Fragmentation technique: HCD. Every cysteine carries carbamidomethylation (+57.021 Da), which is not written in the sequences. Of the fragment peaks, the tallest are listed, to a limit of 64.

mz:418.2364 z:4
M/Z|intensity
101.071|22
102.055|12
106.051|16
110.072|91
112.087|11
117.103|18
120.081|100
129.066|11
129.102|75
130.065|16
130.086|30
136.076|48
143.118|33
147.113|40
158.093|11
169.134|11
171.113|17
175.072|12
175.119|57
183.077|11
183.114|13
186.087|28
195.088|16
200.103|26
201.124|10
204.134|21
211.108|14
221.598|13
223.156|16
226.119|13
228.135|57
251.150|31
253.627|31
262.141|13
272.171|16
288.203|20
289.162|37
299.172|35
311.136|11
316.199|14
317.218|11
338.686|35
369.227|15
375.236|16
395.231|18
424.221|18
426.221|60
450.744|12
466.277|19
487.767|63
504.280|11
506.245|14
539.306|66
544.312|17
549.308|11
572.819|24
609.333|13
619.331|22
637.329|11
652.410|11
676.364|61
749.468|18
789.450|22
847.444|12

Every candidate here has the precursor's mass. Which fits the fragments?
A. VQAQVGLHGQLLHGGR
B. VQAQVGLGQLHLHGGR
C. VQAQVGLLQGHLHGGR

Option B. b and y ions matched in the spectrum: 9 for A, 13 for B and 11 for C.

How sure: confident, 99%
Assignments:
- 175.119: y1
- 289.162: y3
- 426.221: y4
- 539.306: y5
- 676.364: y6
- 338.686: y6++
- 789.450: y7
- 395.231: y7++
- 487.767: y9++
- 544.312: y10++
- 572.819: y11++
- 228.135: b2
- 299.172: b3
- 158.093: y1-NH3
- 450.744: y8-NH3++
- 211.108: b2-NH3
- 143.118: internal GL-CO
- 171.113: internal GL
- 186.087: internal GQ
- 195.088: internal HG
- 200.103: internal QA
- 223.156: internal LH-CO
- 251.150: internal LH
- 101.071: immonium Q
- 110.072: immonium H
- 112.087: immonium R-NH3